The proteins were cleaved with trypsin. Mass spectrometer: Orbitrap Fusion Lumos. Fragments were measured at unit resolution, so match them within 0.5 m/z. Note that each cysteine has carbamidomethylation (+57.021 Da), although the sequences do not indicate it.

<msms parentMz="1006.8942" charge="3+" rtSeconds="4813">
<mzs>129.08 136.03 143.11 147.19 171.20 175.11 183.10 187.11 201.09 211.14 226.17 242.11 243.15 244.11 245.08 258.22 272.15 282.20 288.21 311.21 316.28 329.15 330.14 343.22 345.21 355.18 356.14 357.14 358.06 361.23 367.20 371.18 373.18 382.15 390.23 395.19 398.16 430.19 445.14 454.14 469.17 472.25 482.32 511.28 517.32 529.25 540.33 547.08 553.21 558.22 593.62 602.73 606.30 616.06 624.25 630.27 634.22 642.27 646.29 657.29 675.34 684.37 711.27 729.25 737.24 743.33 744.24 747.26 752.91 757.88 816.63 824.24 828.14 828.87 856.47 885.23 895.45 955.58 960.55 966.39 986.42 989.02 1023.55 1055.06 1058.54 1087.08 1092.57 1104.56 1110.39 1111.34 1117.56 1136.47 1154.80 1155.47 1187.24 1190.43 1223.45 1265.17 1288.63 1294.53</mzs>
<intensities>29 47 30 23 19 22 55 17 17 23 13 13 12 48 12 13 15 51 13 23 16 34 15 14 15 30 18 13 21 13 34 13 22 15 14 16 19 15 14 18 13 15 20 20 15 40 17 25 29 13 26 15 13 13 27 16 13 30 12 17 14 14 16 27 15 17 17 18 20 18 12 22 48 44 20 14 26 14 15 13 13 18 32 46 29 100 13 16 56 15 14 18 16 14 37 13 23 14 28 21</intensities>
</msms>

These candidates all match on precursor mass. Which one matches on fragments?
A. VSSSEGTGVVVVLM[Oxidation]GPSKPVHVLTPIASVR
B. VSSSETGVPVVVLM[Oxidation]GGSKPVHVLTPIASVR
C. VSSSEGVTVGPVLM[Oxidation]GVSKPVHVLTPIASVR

C fits best.

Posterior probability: 0.98
Ion assignments: [(175.11, "y1"), (187.11, "b2"), (343.22, "y3-H2O or b4-H2O"), (361.23, "y3 or b4"), (472.25, "b5-H2O"), (529.25, "b6-H2O or y15-H2O(3+)"), (547.08, "b6 or y10(2+)"), (642.27, "y6"), (646.29, "b7"), (729.25, "b8-H2O"), (743.33, "y7"), (747.26, "b8"), (856.47, "y8"), (955.58, "y9"), (960.55, "y18(2+)"), (1023.55, "b21-H2O(2+)"), (1058.54, "y20(2+)"), (1087.08, "y21(2+)"), (1092.57, "y10"), (1187.24, "y23(2+)"), (1265.17, "y25(2+)"), (1288.63, "y12"), (1294.53, "b26(2+)")]